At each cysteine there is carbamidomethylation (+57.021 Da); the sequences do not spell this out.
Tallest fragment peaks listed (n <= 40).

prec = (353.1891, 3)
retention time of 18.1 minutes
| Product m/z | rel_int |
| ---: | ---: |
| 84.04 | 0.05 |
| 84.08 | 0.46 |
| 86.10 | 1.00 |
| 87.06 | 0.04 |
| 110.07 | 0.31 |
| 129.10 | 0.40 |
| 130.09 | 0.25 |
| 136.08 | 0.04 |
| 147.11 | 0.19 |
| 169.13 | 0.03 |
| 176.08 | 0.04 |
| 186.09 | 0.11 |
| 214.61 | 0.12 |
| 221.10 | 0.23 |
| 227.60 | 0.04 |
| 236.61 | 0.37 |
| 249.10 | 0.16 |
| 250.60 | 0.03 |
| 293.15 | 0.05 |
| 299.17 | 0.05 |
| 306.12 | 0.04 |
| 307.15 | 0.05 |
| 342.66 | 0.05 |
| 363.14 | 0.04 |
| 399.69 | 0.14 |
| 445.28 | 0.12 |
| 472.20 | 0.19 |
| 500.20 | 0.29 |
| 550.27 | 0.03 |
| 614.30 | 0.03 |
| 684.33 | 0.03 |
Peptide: (pyro)-QHGGHLANIK [0.99]
PTMs: cyclisation to pyroglutamate on the N-terminus | Molecular formula: C46H72N16O13 | Precursor error: -0.9 ppm | Explained intensity: 84% | Cleavages seen: 8 of 9 | Source protein: C-type lectin domain-containing protein (DPMN_160542, A0A9D4ENN9) | Protein's organism: Dreissena polymorpha | Precursor neutral mass: 1056.545 Da | Residues whose order the peaks leave open: Q1-H2
Peak labels:
- 84.04: a1
- 84.08: imm(K-NH3)
- 86.10: imm(L/I)
- 87.06: imm(N)
- 110.07: imm(H)
- 129.10: y1-H2O
- 130.09: y1-NH3
- 147.11: y1
- 186.09: internal AN
- 221.10: a2
- 249.10: b2
- 250.60: b5 2+
- 299.17: internal LAN
- 306.12: b3
- 307.15: b6 2+
- 342.66: b7 2+
- 363.14: b4
- 399.69: b8 2+
- 445.28: y4
- 472.20: a5
- 500.20: b5

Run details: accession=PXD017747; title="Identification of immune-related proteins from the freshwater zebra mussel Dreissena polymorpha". The specimen is from Dreissena polymorpha. Digested with trypsin. The spectra were recorded on Q Exactive HF.